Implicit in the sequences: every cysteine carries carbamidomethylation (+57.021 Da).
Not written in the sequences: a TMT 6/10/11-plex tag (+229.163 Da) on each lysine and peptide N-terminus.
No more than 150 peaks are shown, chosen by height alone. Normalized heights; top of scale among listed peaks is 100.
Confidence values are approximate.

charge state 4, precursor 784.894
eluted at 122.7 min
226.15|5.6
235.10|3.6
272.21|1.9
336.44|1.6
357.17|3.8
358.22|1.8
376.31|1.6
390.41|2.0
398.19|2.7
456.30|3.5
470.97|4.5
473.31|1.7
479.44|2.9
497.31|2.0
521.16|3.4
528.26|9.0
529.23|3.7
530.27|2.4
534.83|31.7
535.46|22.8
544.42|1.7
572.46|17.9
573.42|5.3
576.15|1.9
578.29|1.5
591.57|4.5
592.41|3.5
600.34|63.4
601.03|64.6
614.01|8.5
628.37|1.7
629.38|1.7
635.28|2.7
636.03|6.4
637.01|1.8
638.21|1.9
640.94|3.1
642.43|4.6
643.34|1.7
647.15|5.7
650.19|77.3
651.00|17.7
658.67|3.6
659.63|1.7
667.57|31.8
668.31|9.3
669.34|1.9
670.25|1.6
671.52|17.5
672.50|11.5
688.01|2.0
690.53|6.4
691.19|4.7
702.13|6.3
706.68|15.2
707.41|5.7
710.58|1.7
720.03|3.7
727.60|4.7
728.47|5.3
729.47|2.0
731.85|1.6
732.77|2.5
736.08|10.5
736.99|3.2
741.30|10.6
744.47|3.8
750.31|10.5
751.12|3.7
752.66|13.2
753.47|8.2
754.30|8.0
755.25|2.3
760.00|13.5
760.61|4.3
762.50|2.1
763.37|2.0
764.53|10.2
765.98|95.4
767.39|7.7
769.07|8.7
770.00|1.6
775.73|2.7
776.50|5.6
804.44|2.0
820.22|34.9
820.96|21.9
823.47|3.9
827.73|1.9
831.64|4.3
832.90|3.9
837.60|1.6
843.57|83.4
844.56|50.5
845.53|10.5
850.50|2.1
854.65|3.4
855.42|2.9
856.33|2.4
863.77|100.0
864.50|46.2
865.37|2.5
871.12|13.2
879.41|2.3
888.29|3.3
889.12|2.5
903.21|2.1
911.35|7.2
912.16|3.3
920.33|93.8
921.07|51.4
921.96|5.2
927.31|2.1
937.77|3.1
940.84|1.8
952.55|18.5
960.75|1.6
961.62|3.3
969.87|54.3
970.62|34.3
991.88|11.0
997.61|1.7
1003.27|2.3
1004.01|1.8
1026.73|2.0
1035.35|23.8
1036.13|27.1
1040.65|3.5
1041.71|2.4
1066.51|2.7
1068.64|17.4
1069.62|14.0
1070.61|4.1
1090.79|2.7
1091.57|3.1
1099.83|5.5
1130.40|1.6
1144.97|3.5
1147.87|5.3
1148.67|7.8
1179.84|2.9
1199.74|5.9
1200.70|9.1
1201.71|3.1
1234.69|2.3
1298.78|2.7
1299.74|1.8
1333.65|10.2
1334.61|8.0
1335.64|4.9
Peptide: VSGVVGDPQMVLSAPHPGLSEAHNPAGHM(ox) (prob. 98%)
Formula: C132[13C]4H215N38[15N]O42S2
Calculated monoisotopic mass: 3135.5433 Da
Intensity explained: 42%
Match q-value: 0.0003
Source protein: Transcription factor E2-alpha (TCF3, P15923)
Location: 626-654
Protein's organism: Homo sapiens
Stretches of unproven order: V1-V4, P8-Q9, A14-P15, P17-L19, S20-E21, A22-H23, P25-M29
Fragment matches:
528.26: y5
529.23: y5 M+1
572.46: b4
573.42: b4 M+1
614.01: y18(3+)
642.43: y6
643.34: y6 M+1
667.57: y13(2+)
671.52: b5
706.68: b12(2+)
728.47: b6
729.47: b6 M+1
736.08: y14(2+)
820.22: y16(2+)
843.57: b7
844.56: b7 M+1
850.50: y8
863.77: y17(2+)
920.33: y18(2+)
969.87: y19(2+)
970.62: b18-18(2+)
1035.35: y20(2+)
1036.13: b19(2+)
1066.51: y10
1068.64: b9
1069.62: b9 M+1
1199.74: b10
1298.78: b11
1299.74: b11 M+1
1333.65: y13
1334.61: y13 M+1

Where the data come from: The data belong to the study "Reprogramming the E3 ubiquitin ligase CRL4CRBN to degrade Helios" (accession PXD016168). The sample derives from Homo sapiens. The sample: run type: fraction series; strain: Jurkat; material: cells; health: T-cell acute lymphoblastic leukemia cell line; time: 4 hours; tmt channels: vehicle (DMSO) x3, ALV1 1 µM, ALV2 1 µM; fraction: 13. The peptides come from proteins digested with trypsin. Setup: Orbitrap Fusion Lumos, CID. Fragment m/z values are accurate only to about 0.5.